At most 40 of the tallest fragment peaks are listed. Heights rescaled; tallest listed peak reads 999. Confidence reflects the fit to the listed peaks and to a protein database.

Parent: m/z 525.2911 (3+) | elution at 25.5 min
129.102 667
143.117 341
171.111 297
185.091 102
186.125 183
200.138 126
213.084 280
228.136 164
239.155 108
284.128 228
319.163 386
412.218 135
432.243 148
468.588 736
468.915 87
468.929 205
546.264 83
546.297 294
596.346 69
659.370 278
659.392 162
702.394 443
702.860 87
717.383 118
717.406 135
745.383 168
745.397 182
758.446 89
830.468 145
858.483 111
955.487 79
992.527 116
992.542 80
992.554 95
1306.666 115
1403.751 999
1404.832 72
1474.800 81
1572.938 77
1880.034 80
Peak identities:
- a2, 143.117
- b2, 171.111
- internal PD-28, 185.091
- internal GK, 186.125
- internal AK, 200.138
- internal PD, 213.084
- internal LN, 228.136
- internal APD, 284.128
- y3, 319.163
- internal PDAK, 412.218
- y4, 432.243
- y13^3, 468.588
- y13^3+i, 468.915
- y13^3+i, 468.929
- y5, 546.297
- y11^2, 596.346
- y6, 659.370
- y13^2, 702.394
- y7, 758.446
- y9, 992.542
- y12, 1306.666
- y13, 1403.751
- y14, 1474.800
Best match: VAPDAKSFVLNLGKD (prob. 99%)
Mods: none | Formula: C71H116N18O22 | Theoretical neutral mass: 1572.8512 Da | Precursor error: +0.2 ppm | Explained intensity: 70% | Cleavages seen: 10 of 14 | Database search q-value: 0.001 | Protein: Galectin-1 (LGALS1, P09382) | Protein's organism: Homo sapiens | Order taken from the database: A5-K6, S7-F8, G13-D15

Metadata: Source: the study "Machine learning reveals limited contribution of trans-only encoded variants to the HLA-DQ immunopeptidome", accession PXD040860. The origin of the sample is Homo sapiens. Experimental condition: run type: fraction series; strain: IHW09100; material: HLA-homozygous B lymphoblastoid cells; medium: RPMI with 15% fetal bovine serum and sodium pyruvate; extract: HLA-DQ-bound peptides (SPVL3 antibody affinity eluate); fraction: RP-HPLC fraction 22. The analysis was done without digesting the sample with a protease. Analysis was carried out on TripleTOF 5600.